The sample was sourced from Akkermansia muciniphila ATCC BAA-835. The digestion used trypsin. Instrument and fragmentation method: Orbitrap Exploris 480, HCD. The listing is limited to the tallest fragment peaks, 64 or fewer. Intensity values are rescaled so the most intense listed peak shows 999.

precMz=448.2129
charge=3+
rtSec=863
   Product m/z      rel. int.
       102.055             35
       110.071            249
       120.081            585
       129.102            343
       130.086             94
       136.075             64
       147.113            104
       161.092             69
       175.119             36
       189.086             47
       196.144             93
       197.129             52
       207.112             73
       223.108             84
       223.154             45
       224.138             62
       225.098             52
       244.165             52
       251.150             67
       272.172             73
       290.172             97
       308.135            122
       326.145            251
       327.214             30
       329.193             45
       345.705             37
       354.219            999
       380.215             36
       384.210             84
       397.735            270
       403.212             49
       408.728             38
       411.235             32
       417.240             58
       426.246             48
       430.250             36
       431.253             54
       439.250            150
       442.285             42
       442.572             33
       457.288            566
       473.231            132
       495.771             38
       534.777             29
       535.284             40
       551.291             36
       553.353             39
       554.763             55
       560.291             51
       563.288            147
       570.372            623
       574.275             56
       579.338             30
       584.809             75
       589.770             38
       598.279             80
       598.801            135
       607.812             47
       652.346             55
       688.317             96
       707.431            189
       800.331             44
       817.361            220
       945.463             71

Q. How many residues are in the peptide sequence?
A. It contains 11 residues.

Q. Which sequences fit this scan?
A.
1) FSYKENGNMPR (99%)

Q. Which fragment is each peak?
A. 175.12 (y1+) | 272.17 (y2+) | 403.21 (y3+) | 574.28 (y5+) | 688.32 (y6+) | 817.36 (y7+) | 945.46 (y8+) | 473.23 (y8++) | 554.76 (y9++) | 598.28 (y10++) | 800.33 (y7-NH3+) | 589.77 (y10-NH3++) | 207.11 (a2+) | 102.06 (imm(E)) | 120.08 (imm(F)) | 136.08 (imm(Y))

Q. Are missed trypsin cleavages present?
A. Missed cleavages: 1; C-terminal to K4.

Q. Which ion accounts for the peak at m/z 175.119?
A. The identity of the m/z 175.119 peak is y1+: the last residue (R), charge 1+.

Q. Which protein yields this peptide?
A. Terpene cyclase/mutase family protein (Amuc_1123, B2UR64), residues 355 to 365.

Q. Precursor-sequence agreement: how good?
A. Against the calculated m/z of 448.2118, the error is +2.5 ppm.